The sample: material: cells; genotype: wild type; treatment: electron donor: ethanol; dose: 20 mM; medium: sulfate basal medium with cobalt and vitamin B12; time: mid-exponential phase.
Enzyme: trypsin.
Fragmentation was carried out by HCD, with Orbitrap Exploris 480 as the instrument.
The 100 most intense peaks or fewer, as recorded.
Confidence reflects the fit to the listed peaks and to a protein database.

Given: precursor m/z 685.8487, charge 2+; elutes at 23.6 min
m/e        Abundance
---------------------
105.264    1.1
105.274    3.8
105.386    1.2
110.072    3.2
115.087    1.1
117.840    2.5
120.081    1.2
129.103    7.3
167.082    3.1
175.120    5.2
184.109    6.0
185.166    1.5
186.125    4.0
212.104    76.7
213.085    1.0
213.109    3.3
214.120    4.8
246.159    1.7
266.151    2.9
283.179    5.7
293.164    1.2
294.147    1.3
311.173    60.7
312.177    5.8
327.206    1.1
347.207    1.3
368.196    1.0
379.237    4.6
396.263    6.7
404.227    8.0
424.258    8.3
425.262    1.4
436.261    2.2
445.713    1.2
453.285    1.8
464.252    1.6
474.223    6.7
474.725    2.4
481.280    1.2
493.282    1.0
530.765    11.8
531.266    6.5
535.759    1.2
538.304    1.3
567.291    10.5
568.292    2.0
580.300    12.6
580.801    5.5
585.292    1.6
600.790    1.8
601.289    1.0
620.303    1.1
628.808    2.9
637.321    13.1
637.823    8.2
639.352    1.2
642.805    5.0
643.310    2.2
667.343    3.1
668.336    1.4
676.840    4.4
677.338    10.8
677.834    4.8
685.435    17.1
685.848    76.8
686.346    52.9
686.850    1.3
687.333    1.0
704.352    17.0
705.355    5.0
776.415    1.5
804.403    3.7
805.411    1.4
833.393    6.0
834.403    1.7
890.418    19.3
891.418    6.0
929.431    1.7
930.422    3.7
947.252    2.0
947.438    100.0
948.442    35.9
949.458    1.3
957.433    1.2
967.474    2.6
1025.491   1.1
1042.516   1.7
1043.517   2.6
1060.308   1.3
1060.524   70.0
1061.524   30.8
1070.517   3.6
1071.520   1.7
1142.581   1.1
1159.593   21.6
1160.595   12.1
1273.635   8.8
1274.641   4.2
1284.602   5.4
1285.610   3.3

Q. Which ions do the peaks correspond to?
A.
H immonium 110.07
y1 175.12
a2 184.11
NV-CO internal 186.13
b2 212.10
b2 13C 213.11
NV internal 214.12
y2 246.16
a3 283.18
b3-H2O 293.16
b3-NH3 294.15
b3 311.17
b3 13C 312.18
NVL internal 327.21
y3 347.21
a4 396.26
y4 404.23
b4 424.26
b4 13C 425.26
y8++ 445.71
a5 453.29
b5-NH3 464.25
y9++ 474.22
y9++ 13C 474.73
b5 481.28
y10++ 530.77
y10++ 13C 531.27
b6 538.30
y5 567.29
y5 13C 568.29
y11++ 580.30
y11++ 13C 580.80
y12-NH3++ 628.81
y12++ 637.32
y12++ 13C 637.82
a7 639.35
b7 667.34
precursor-H2O++ 676.84
precursor-NH3++ 677.34
precursor-NH3++ 13C 677.83
precursor++ 685.85
precursor++ 13C 686.35
precursor++ 13C2 686.85
y6 704.35
y6 13C 705.36
a8 776.42
b8 804.40
b8 13C 805.41
y7 833.39
y7 13C 834.40
y8 890.42
y8 13C 891.42
y9-H2O 929.43
y9 947.44
y9 13C 948.44
b9-H2O 949.46
b9 967.47
y10-H2O 1042.52
y10 1060.52
y10 13C 1061.52
y11 1159.59
y11 13C 1160.60
y12 1273.64
y12 13C 1274.64

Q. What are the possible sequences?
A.
  PNVLGGEHYGTAR 0.99